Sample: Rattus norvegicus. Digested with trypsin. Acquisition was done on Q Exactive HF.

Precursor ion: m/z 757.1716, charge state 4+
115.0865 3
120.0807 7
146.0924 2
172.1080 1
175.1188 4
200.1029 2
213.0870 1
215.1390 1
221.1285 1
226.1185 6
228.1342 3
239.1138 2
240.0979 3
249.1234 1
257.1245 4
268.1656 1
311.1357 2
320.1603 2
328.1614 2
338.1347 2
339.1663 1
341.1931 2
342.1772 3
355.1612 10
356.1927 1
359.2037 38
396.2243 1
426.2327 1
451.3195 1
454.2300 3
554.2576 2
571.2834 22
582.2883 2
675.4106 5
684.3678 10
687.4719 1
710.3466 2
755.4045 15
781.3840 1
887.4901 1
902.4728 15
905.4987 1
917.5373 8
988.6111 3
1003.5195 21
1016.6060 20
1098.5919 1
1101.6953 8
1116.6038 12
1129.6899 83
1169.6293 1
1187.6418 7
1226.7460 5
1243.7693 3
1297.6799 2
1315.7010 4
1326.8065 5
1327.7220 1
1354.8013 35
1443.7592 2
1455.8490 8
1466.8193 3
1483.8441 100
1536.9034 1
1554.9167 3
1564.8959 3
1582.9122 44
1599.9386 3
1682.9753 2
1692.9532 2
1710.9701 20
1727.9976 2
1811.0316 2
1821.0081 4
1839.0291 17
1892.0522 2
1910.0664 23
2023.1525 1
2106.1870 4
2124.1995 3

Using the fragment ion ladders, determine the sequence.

Precursor m/z 757.1716 at 4+ works out to 3024.657 Da neutral mass.

Take water plus a proton (19.018) as the start and read the y series from the C-terminus:
y1 175.1188: +156.1010 = R
y3 359.2037: +184.0849 = possibly P + S (order not shown)
y5 571.2834: +212.0797 = possibly D + P (order not shown)
y6 684.3678: +113.0844 = L/I
y7 755.4045: +71.0367 = A
y8 902.4728: +147.0683 = F
y9 1003.5195: +101.0467 = T
y10 1116.6038: +113.0843 = L/I
y11 1187.6418: +71.0380 = A
y12 1315.7010: +128.0592 = Q
y13 1443.7592: +128.0582 = Q
Subtract the last y ion from the whole peptide (MH+): 1581.91 = a stretch that the mass alone does not identify

b-ion series, N-terminus onward, starting at 1.007 (a proton):
b 675.4106: +674.4033 = a stretch that the mass alone does not identify
b 917.5373: +242.1267 = possibly E + L/I (order not shown)
b 1016.6060: +99.0687 = V
b 1129.6899: +113.0839 = L/I
b 1226.7460: +97.0561 = P
b 1354.8013: +128.0553 = Q
b 1483.8441: +129.0428 = E
b 1582.9122: +99.0681 = V
b 1710.9701: +128.0579 = Q
b 1839.0291: +128.0590 = Q
b 1910.0664: +71.0373 = A
b 2023.1525: +113.0861 = L/I
b 2124.1995: +101.0470 = T

Reading, N- to C-terminus: [674.4033 Da][242.1267 Da]VLPQEVQQALTFAL[212.0797 Da][184.0849 Da]R (unresolved stretches are given as masses). L stands for leucine or isoleucine, which have the same mass.

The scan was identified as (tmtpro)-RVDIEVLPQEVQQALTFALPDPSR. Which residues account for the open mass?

674.4033: (tmtpro)-RVD, 674.404 by calculation
242.1267: IE, 242.127 by calculation
212.0797: PD, 212.080 by calculation
184.0849: PS, 184.085 by calculation
The peptide's calculated mass is 3024.657 Da.

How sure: very strong
What each peak is: b10 = 1483.8441 | b7 = 1129.6899 | b11 = 1582.9122 | y3 = 359.2037 | b9 = 1354.8013 | b14 = 1910.0664 | y5 = 571.2834 | y9 = 1003.5195 | b6 = 1016.6060 | b12 = 1710.9701 | b13 = 1839.0291 | y8 = 902.4728 | y7 = 755.4045 | y10 = 1116.6038 | int PQE = 355.1612 | y6 = 684.3678 | b5 = 917.5373 | a7 = 1101.6953 | a10 = 1455.8490 | y11 = 1187.6418 | Imm-F = 120.0807 | int PQ = 226.1185 | a9 = 1326.8065 | b8 = 1226.7460 | b3 = 675.4106 | y12 = 1315.7010 | b16-H2O = 2106.1870 | int QQ = 257.1245 | y1 = 175.1188 | b13-H2O = 1821.0081 | int PQEV = 454.2300 | y3-NH3 = 342.1772 | a11 = 1554.9167 | b16 = 2124.1995 | b11-H2O = 1564.8959 | b10-NH3 = 1466.8193 | int VQ = 228.1342 | a6 = 988.6111 | y5-NH3 = 554.2576 | a12 = 1682.9753 | y13 = 1443.7592 | b14-H2O = 1892.0522 | int PQEVQ = 582.2883 | int QQA = 328.1614 | y12-H2O = 1297.6799 | a13 = 1811.0316 | b12-H2O = 1692.9532 | int PQEVQQ = 710.3466 | int QA = 200.1029 | y3-H2O = 341.1931 | int TFA = 320.1603 | b15 = 2023.1525 | int TF-CO = 221.1285 | y10-H2O = 1098.5919 | int TF = 249.1234 | int LT = 215.1390 | y11-H2O = 1169.6293 | int PD = 213.0870 | int VQQ = 356.1927 | int QA-CO = 172.1080